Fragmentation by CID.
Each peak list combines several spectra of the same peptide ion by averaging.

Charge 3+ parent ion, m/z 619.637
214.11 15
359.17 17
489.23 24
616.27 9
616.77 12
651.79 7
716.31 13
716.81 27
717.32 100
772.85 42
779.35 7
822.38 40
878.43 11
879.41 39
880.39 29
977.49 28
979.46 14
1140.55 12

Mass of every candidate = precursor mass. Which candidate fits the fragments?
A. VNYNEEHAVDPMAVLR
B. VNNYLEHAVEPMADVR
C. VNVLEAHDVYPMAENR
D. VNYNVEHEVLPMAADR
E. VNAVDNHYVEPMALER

Choice C (VNVLEAHDVYPMAENR). b and y ions matched in the spectrum: 3 for A, 3 for B, 15 for C, 3 for D and 3 for E.

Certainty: near certain, 99%
Fragment assignments: 489.23 y4+, 717.32 y6+, 359.17 y6++, 880.39 y7+, 979.46 y8+, 616.27 y10++, 651.79 y11++, 716.31 y12++, 772.85 y13++, 822.38 y14++, 879.41 y15++, 214.11 b2+, 878.43 b8+, 977.49 b9+, 1140.55 b10+, 616.77 y10++ iso1